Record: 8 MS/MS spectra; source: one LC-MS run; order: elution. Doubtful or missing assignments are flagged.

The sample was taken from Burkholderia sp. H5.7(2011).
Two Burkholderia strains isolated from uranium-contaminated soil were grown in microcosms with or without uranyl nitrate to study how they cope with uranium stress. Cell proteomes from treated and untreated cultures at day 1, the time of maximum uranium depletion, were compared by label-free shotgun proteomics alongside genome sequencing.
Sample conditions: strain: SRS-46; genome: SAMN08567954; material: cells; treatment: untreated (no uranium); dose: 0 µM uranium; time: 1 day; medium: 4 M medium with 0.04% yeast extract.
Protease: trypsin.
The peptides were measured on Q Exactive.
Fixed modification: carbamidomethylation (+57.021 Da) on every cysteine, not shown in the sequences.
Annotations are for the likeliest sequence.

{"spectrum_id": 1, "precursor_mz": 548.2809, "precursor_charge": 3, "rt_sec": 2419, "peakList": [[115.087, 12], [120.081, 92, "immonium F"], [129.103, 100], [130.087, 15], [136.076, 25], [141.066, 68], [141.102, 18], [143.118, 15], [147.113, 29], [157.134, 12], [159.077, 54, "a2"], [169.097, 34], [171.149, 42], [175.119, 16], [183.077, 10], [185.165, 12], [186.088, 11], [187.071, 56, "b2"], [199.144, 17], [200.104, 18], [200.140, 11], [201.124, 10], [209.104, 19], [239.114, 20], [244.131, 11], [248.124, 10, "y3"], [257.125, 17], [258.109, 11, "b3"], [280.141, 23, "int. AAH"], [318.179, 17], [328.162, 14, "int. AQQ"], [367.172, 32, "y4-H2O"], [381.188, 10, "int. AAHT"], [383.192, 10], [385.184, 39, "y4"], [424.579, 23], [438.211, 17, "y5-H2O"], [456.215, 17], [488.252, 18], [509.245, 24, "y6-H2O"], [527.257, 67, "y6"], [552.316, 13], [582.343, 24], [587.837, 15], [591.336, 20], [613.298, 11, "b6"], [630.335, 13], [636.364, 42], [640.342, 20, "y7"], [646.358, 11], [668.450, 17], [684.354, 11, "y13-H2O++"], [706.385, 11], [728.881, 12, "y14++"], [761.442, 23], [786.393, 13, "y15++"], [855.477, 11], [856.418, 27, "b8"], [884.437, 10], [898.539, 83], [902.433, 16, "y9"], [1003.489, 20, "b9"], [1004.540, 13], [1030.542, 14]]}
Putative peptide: ADAQQVKDFIAAHTGA (near certain)
Precursor mass error: +6.0 ppm
Cleavages seen: 10 of 15
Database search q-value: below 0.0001

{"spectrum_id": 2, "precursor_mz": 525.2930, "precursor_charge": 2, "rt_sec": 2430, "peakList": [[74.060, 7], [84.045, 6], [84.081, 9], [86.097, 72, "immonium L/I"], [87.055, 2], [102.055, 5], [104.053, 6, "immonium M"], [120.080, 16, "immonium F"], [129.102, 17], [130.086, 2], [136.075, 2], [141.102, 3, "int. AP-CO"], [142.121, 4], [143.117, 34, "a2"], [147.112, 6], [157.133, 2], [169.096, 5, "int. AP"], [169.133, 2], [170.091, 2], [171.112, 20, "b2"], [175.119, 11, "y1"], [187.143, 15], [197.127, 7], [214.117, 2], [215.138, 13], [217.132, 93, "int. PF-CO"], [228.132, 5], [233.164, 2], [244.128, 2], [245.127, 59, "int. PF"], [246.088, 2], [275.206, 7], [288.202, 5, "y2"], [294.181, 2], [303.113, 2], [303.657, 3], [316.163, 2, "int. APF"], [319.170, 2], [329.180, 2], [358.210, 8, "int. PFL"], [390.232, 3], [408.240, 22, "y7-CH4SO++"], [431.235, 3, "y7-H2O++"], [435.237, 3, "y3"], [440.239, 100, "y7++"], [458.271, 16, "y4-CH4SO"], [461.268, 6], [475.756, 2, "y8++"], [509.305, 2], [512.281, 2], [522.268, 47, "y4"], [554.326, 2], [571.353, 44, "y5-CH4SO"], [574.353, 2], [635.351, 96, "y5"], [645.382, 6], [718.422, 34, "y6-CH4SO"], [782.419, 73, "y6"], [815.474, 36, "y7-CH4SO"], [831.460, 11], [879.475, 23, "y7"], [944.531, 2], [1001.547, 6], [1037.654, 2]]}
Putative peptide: VAPFLSM[+15.9949]LR (near certain)
Precursor mass error: -2.4 ppm
Cleavages seen: 8 of 8
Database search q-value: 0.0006
Likely co-fragmented peptide: ITLNMGLGEAIADKK (3+), giving 147.112: y1 | 215.138: b2 | 275.206: y2 | 390.232: y3 | 461.268: y4 | 574.353: y5 | 944.531: y9

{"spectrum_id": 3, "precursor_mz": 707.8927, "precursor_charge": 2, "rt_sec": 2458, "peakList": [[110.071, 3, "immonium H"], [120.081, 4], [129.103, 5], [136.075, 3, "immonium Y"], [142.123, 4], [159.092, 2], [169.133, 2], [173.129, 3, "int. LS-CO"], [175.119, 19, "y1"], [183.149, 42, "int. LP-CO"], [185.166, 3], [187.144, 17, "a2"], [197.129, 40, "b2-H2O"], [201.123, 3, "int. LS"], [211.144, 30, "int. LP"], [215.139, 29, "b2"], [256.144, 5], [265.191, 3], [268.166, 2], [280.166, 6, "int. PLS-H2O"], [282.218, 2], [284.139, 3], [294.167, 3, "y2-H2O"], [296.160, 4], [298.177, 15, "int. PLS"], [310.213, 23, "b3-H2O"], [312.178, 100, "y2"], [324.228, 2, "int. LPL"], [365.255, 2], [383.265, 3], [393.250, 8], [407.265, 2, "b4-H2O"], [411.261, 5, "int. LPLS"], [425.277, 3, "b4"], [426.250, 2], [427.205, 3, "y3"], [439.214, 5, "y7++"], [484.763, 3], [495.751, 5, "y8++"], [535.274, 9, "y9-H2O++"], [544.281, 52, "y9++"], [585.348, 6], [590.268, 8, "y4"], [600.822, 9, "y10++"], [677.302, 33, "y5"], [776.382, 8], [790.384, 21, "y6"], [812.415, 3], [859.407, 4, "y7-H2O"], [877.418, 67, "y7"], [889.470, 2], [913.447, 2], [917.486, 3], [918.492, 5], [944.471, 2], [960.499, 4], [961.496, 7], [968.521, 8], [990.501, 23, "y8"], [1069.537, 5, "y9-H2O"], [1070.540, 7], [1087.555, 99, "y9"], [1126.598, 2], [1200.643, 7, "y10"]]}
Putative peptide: LTLPLSLSYDHR (near certain)
Precursor mass error: +6.5 ppm
Cleavages seen: 10 of 11
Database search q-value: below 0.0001

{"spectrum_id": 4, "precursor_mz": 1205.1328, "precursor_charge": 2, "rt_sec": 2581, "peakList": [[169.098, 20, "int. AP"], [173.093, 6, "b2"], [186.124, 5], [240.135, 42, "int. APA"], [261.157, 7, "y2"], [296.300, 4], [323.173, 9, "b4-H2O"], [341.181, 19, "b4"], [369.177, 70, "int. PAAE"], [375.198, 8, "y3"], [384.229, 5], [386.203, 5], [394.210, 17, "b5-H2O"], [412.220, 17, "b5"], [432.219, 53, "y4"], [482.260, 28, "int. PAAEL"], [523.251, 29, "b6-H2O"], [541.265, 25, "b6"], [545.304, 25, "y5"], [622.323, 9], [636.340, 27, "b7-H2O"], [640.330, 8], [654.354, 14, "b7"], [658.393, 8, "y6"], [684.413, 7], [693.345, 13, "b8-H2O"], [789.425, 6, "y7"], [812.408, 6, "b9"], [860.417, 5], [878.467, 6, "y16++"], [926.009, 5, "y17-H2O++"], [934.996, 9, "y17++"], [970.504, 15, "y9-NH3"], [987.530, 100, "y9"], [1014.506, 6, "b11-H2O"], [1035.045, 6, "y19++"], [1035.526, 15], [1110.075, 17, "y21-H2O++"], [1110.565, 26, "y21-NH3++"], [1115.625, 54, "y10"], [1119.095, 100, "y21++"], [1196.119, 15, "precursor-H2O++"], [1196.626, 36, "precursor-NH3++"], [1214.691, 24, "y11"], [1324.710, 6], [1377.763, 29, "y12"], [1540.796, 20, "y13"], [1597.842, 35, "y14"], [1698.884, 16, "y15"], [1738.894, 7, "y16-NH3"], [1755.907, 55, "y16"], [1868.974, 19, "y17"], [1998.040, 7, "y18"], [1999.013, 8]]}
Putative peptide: TAPAAELGTGYYVKPTMLLGNNK (near certain)
Precursor mass error: +4.2 ppm
Cleavages seen: 18 of 22
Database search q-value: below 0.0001

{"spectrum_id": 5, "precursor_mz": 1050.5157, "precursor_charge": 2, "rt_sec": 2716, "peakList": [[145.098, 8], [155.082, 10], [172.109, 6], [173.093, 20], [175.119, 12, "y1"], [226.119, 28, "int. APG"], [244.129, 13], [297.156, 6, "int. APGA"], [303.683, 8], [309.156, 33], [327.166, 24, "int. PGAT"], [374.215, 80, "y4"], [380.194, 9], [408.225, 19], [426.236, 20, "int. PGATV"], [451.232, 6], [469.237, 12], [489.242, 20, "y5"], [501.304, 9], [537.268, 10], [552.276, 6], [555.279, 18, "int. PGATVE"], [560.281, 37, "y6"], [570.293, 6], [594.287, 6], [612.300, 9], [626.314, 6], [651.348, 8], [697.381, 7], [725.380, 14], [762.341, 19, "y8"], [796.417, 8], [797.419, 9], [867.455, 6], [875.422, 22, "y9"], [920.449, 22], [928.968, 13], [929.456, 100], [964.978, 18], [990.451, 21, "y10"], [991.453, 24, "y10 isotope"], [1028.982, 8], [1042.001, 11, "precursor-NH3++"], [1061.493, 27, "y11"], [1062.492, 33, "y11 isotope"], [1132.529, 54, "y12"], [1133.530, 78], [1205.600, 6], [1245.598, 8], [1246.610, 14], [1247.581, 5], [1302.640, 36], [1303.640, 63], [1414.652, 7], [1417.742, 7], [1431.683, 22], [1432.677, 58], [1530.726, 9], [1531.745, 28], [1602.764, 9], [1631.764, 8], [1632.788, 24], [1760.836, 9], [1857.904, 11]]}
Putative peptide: SVAPGATVEGVAADLSDADGAAR (likely) / SVAPAGTVEGVAADLSDADGAAR (long shot)
Two adjacent residues could be the other way round.

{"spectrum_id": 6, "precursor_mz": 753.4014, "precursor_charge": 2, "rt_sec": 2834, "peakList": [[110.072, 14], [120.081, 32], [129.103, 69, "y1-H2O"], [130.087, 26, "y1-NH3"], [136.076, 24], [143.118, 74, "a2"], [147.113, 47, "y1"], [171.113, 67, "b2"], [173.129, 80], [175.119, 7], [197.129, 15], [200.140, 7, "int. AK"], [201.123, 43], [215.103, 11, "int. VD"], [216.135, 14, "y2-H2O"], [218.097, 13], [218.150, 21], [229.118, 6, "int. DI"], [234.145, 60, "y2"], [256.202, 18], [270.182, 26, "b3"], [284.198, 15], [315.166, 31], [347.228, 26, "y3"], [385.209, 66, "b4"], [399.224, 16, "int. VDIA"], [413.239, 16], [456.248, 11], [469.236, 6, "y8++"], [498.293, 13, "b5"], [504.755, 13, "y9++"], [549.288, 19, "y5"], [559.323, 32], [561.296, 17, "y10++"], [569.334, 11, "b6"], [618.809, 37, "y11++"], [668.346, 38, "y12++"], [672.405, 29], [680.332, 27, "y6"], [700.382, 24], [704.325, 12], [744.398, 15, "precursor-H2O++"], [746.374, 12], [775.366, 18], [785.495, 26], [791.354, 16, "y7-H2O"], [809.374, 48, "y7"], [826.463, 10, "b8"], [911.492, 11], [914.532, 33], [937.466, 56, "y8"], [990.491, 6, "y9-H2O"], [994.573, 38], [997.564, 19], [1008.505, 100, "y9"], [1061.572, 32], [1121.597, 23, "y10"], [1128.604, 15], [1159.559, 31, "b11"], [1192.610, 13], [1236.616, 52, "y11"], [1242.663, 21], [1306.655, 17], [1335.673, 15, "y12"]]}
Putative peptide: GLVDIAKEMSDLSK (near certain)
Precursor mass error: +5.0 ppm
Cleavages seen: 11 of 13
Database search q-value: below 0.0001
Likely co-fragmented peptide: TVNMM[+15.9949]ELINNIAK (2+), giving 201.123: b2 | 218.150: y2 | 315.166: b3 | 559.323: y5 | 672.405: y6 | 914.532: y8 | 1061.572: y9 | 1192.610: y10 | 1306.655: y11

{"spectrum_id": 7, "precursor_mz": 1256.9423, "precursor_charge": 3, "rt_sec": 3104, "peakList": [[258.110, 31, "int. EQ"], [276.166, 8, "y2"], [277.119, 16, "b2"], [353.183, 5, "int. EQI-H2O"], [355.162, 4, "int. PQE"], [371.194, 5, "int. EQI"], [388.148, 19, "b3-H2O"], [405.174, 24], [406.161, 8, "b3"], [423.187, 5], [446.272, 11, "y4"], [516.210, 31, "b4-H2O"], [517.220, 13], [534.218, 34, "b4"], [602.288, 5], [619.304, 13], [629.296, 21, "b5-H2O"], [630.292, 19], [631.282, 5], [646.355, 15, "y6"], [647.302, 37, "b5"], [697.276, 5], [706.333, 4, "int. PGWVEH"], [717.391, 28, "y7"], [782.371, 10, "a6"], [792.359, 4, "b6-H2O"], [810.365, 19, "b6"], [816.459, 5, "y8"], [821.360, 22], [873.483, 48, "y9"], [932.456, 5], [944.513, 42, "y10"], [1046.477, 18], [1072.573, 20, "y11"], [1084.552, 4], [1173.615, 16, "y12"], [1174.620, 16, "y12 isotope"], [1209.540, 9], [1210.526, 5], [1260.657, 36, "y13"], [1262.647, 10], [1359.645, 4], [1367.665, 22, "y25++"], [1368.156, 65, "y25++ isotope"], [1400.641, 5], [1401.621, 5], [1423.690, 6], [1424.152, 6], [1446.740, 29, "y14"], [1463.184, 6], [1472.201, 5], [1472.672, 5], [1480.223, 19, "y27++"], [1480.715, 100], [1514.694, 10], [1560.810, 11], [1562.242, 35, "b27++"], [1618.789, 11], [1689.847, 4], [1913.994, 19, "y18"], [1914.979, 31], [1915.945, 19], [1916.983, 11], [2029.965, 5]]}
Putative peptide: EFEQIYPQPGWVEHDPQEIWSTQAGVAAEAVTR (near certain)
Precursor mass error: +5.2 ppm
Cleavages seen: 18 of 32
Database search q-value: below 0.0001

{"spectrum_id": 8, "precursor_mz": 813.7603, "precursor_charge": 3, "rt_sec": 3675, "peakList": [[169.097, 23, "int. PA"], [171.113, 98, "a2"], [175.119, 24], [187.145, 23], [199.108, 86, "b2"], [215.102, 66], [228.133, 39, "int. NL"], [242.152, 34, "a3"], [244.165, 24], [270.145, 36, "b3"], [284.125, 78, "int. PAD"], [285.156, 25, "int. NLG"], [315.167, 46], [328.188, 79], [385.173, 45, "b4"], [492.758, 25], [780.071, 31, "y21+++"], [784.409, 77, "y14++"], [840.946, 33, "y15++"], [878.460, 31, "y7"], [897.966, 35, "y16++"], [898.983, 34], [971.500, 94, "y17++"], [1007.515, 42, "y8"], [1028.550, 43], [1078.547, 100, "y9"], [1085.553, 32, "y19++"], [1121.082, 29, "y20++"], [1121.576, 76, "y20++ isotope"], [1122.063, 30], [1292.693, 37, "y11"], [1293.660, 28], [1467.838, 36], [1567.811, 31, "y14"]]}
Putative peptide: TPADLFNLGFATLAELDRFAEK (near certain)
Precursor mass error: +4.5 ppm
Cleavages seen: 12 of 21
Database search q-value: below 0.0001